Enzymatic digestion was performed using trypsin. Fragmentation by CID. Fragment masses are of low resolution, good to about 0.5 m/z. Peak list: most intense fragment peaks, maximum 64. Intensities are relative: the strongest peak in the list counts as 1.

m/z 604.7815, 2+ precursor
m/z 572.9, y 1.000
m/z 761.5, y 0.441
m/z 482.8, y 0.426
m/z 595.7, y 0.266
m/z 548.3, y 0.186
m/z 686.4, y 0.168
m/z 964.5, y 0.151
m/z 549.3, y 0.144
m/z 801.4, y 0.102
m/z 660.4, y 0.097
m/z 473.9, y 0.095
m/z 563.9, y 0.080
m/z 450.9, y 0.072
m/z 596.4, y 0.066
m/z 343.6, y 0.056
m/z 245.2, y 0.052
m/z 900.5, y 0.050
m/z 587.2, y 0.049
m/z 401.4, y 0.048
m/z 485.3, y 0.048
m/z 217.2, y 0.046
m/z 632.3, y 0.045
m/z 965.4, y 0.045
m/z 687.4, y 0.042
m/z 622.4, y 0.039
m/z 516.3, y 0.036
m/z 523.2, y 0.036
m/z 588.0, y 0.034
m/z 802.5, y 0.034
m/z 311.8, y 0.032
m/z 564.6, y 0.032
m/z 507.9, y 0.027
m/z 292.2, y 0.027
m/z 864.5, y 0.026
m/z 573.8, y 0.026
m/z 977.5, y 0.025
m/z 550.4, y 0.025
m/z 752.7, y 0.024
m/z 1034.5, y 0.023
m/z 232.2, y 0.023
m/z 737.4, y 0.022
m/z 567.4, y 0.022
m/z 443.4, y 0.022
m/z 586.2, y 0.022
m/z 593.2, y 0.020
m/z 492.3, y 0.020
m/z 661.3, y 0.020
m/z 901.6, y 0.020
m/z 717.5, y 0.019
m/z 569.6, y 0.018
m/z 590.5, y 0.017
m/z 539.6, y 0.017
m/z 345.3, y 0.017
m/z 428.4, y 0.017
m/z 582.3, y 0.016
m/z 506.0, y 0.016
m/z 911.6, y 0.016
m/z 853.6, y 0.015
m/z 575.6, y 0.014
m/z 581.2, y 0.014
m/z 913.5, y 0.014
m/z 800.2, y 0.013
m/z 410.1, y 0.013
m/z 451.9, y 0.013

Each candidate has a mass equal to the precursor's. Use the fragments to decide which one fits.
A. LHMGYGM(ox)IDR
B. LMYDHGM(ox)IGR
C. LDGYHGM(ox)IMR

Candidate B. Totals of matched b and y ions: 3 for A, 18 for B and 5 for C.

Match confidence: 99%
Fragment annotation:
217.2  a(2)
232.2  y(2)
245.2  b(2)
345.3  y(3)
401.4  y(7)++
473.9  y(8)-H2O++
482.8  y(8)++
492.3  y(4)
523.2  b(4)
548.3  y(9)++
549.3  y(5)
550.4  y(5) isotope
595.7  prec-H2O++
660.4  b(5)
661.3  b(5) isotope
686.4  y(6)
687.4  y(6) isotope
801.4  y(7)
802.5  y(7) isotope
864.5  b(7)
964.5  y(8)
965.4  y(8) isotope
977.5  b(8)
1034.5  b(9)